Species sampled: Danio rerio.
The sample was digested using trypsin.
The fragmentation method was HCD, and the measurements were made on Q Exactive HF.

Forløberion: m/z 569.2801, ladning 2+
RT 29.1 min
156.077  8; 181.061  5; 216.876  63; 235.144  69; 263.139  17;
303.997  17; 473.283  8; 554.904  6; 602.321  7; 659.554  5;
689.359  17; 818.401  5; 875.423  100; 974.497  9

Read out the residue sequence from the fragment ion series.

Neutral precursor mass: 1136.546 Da, from m/z 569.2801 at charge 2+.

From the C-terminus, the y series, with water plus one proton (19.018) as its origin:
y ion 473.283: +454.265 = an unassigned stretch
y ion 602.321: +129.038 = E
y ion 689.359: +87.038 = S
y ion 818.401: +129.042 = E
y ion 875.423: +57.022 = G
y ion 974.497: +99.074 = V
Delta mass, final y ion to intact peptide (MH+): 163.06 = Y

Result: YVGESE[454.265 Da], incomplete where a mass is shown.

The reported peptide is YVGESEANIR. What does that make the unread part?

The gap of 454.265 is ANIR, calculated 454.265.
Total: 1136.546 Da calculated, 1136.546 Da from the precursor.

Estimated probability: 99%
Peak assignments: y4 at 473.283 | y5 at 602.321 | y6 at 689.359 | y7 at 818.401 | y8 at 875.423 | y9 at 974.497 | b2 at 263.139 | a2 at 235.144